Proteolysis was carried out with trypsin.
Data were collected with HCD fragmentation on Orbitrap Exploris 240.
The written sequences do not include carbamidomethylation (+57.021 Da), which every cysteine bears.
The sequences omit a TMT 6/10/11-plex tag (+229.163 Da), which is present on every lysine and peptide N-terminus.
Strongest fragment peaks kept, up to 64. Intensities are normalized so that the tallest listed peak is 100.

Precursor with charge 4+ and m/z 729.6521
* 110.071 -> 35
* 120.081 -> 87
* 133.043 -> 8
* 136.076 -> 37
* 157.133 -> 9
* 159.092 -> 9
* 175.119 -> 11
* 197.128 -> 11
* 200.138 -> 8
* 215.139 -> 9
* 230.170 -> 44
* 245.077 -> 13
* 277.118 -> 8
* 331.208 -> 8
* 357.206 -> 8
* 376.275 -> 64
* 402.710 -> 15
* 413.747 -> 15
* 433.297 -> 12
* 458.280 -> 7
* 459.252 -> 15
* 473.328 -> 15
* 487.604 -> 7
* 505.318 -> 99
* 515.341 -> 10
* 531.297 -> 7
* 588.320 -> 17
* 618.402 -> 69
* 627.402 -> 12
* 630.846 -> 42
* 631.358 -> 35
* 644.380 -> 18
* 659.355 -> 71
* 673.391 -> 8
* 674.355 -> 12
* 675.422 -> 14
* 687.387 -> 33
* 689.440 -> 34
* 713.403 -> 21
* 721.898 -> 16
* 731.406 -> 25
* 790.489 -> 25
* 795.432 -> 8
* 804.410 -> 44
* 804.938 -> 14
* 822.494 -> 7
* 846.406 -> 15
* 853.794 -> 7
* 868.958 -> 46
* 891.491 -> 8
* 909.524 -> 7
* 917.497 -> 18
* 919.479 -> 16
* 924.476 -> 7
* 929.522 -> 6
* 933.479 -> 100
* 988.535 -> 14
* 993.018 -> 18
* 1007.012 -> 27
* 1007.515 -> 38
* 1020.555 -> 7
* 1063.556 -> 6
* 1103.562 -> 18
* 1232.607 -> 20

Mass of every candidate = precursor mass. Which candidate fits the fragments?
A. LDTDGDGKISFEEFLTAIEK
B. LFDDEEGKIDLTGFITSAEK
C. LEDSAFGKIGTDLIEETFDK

Best fit: A

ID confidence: firm
Ions assigned: 376.275 y1, 505.318 y2, 618.402 y3, 689.440 y4, 790.489 y5, 458.280 b2, 674.355 b4, 846.406 b6, 630.846 b8^2, 687.387 b9^2, 868.958 b12^2, 933.479 b13^2, 1007.012 b14^2, 1063.556 b15^2, 721.898 b10-H2O^2, 795.432 b11-H2O^2, 924.476 b13-H2O^2, 197.128 int. LT-H2O, 215.139 int. LT, 277.118 int. FE, 120.081 imm(F), 230.170 cleaved tag, 1007.515 b14^2+i